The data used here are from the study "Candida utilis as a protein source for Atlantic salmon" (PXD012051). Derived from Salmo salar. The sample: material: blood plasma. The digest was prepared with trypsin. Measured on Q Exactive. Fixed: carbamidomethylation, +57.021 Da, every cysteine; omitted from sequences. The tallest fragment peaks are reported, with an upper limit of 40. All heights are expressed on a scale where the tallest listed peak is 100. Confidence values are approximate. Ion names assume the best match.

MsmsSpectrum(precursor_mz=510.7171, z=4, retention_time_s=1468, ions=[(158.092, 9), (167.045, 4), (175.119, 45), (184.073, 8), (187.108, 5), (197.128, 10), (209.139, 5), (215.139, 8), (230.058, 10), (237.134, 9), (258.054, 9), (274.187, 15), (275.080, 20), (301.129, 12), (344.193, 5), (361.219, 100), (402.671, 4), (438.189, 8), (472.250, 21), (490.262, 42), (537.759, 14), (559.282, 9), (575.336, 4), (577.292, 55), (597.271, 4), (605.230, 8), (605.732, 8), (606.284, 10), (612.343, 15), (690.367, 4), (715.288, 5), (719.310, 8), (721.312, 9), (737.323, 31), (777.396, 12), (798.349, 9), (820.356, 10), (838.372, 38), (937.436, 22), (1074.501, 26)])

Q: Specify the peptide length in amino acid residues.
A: It contains 17 residues.

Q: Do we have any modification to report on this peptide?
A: No, none to report.

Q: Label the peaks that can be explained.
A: y1 at 175.12 | y2 at 274.19 | y3 at 361.22 | y4 at 490.26 | y5 at 577.29 | y6 at 737.32 | y7 at 838.37 | y8 at 937.44 | y9 at 1074.50 | y10 2+ at 606.28 | b2 at 275.08 | y1-NH3 at 158.09 | y3-NH3 at 344.19 | y4-H2O at 472.25 | y5-H2O at 559.28 | y6-H2O at 719.31 | y7-H2O at 820.36 | y10-H2O 2+ at 597.27 | b2-NH3 at 258.05 | SV internal at 187.11 | HV-CO internal at 209.14 | HV internal at 237.13 | YH internal at 301.13 | YHH internal at 438.19

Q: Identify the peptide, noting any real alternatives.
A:
* NCNGGYYHHVTCSESVR (99%)

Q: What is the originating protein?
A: Scavenger receptor cysteine-rich type 1 protein M130 isoform X1 (LOC106570622, A0A1S3M5V7), residues 314 to 330; number of other genes with the same peptide: 1.